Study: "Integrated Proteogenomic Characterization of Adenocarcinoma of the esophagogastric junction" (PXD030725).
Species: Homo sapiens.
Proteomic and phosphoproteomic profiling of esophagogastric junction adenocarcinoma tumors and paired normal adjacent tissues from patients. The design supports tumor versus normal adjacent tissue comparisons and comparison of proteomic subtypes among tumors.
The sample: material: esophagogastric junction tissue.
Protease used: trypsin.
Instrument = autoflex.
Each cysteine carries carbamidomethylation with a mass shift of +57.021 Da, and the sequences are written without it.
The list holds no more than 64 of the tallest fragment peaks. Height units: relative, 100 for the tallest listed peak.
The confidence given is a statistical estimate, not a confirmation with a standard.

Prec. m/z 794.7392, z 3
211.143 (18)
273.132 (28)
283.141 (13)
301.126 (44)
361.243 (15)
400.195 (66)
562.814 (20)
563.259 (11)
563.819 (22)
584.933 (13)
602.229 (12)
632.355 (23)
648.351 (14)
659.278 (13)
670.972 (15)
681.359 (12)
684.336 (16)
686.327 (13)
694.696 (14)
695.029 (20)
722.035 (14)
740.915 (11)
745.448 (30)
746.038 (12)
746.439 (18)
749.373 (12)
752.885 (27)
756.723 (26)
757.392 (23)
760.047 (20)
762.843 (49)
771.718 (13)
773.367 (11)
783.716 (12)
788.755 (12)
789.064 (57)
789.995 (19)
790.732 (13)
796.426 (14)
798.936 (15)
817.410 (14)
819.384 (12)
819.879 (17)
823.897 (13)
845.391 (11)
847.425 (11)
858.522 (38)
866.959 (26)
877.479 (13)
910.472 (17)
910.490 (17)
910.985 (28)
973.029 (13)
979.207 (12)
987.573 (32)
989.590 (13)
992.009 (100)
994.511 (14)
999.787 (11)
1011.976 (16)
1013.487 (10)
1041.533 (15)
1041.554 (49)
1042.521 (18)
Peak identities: y3+ +LTK (361.243), y6+ +AAE (632.355), y7+ +L (745.448), y8+ +L (858.522), y9+ +E (987.573), y10++ +H (562.814), y14++ (740.915), y16++ +HD (866.959), y17++ +S (910.472), y18++ +Y (992.009), y19++ +V (1041.554), y19+++ (694.696), y20+++ +W (756.723), b2+ +NW (301.126), b3+ +V (400.195), b4+ +Y (563.259), b13++ (762.843), b14++ +L (819.384), a2+ (273.132), p-NH3+++ (789.064), y19+++ isotope (695.029), b14++ isotope (819.879)
Top hit: NWVYSHDGVSLHELLAAELTK, probability 0.99
Molecular formula: C108H164N28O33; Calculated mass: 2381.2016 Da; From protein: Frataxin, mitochondrial (FXN, Q16595); Residues: 172-192; Taxon: Homo sapiens; Observed mass: 2381.196 Da; Order not shown by the fragments: H6-D7, G8-L11, A16-E18, L19-K21